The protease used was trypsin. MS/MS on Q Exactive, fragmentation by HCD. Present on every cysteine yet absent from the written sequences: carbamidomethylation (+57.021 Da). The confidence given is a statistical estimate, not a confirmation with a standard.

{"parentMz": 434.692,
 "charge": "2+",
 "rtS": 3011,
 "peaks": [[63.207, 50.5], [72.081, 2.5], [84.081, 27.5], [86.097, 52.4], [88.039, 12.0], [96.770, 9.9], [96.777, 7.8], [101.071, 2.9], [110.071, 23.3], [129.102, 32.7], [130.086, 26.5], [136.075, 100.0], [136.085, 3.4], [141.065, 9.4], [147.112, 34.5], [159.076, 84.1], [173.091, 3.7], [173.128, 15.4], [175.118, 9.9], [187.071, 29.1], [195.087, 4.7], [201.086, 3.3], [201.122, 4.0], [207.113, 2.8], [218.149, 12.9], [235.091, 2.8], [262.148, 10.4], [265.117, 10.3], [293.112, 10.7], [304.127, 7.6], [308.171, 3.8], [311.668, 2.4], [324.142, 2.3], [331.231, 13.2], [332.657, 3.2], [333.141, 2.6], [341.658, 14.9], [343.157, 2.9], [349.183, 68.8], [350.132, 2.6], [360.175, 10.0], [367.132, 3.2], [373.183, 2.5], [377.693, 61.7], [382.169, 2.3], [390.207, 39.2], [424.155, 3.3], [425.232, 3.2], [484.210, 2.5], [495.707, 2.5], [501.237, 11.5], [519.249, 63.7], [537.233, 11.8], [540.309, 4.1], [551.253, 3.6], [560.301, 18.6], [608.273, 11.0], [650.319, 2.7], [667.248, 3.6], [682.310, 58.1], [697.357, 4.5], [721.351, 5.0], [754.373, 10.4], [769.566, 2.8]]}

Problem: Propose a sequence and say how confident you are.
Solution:
1. DAYEQSR [secure, 99%]

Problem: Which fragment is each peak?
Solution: 88.039 (a1) | 101.071 (imm. Q) | 136.075 (imm. Y) | 159.076 (a2) | 175.118 (y1) | 187.071 (b2) | 262.148 (y2) | 265.117 (int(YE-CO)) | 293.112 (int(YE)) | 332.657 (y5-H2O(2+)) | 333.141 (y5-NH3(2+)) | 341.658 (y5(2+)) | 350.132 (b3) | 373.183 (y3-NH3) | 390.207 (y3) | 501.237 (y4-H2O) | 519.249 (y4) | 682.310 (y5)
Probably co-isolated: LGHNDLAK (2+), giving 147.112 (y1) | 218.149 (y2) | 308.171 (b3) | 331.231 (y3) | 560.301 (y5) | 650.319 (b6) | 697.357 (y6) | 754.373 (y7)